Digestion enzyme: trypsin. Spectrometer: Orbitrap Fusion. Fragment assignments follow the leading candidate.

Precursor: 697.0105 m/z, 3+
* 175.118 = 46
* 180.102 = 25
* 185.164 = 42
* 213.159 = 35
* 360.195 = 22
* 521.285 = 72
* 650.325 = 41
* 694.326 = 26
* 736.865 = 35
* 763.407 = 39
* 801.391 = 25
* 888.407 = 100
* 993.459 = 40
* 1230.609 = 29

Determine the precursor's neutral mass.
By the relation M = (m/z − 1.00728) × 3, M is 2088.010 Da.

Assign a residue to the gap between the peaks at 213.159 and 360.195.
Between the peaks lies a gap of 147.036, matching methionine (M) with oxidation, for which the residue mass is 147.035.

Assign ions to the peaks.
* 175.118 = y1 +R
* 694.326 = y5
* 888.407 = y7 +GH
* 1230.609 = y10 +TQL
* 736.865 = y12^2+ +LE
* 801.391 = y13^2+ +E
* 213.159 = b2 +VL
* 360.195 = b3 +M[+15.9949]
* 185.164 = a2

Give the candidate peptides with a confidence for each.
VLM[+15.9949]QELETQLGHGWFER (high)

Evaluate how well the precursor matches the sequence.
Theoretical m/z = 697.0106, thus error = -0.1 ppm.

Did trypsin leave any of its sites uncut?
There are none.

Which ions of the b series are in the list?
b2 and b3.